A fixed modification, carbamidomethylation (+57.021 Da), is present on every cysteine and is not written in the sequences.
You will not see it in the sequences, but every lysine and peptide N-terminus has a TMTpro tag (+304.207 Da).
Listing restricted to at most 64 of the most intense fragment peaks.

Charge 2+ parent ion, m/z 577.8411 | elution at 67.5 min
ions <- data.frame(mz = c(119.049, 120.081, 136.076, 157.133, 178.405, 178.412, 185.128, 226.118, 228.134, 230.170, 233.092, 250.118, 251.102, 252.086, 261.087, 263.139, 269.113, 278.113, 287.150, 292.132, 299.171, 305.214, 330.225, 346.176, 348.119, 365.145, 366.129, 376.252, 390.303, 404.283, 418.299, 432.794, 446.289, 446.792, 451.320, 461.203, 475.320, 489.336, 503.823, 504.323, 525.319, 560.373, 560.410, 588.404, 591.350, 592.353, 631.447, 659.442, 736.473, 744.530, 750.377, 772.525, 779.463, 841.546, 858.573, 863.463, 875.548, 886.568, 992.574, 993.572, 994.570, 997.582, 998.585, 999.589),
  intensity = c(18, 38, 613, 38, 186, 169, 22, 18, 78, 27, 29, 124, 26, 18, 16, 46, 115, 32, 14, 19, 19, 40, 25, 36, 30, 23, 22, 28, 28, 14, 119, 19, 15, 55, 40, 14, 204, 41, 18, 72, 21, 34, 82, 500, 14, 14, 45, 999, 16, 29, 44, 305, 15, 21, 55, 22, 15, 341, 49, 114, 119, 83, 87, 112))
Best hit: LGLALNYS (very strong)
Monoisotopic mass: 1153.6668 Da; Precursor error: +0.8 ppm; Intensity explained: 68%; Source protein: 14-3-3 protein gamma (YWHAG, P61981); Neutral mass: 1153.668 Da; Order taken from the database: Y7-S8
Annotated peaks: y2 = 269.113, b1 = 418.299, b2 = 475.320, b3 = 588.404, b4 = 659.442, b5 = 772.525, b6 = 886.568, y2-H2O = 251.102, y3-H2O = 365.145, y3-NH3 = 366.129, a1 = 390.303, a3 = 560.410, a4 = 631.447, a5 = 744.530, a6 = 858.573, internal LA-CO = 157.133, internal LA = 185.128, internal LN = 228.134, internal NY-CO = 250.118, internal NY = 278.113, internal ALN = 299.171, imm. Y = 136.076, tag ion = 305.214

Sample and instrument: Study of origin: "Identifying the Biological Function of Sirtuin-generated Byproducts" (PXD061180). The sample is from Homo sapiens. Experimental condition: strain: HCT116; material: cell lysate; extract: soluble fraction after 48-58 °C heat gradient; multiplexed treatments: water control, O-acetyl-ADP-ribose, ADP-ribose, nicotinamide, NAD, AMP (1 mM each). Proteolysis: trypsin. Recorded with HCD fragmentation (instrument: Orbitrap Fusion Lumos).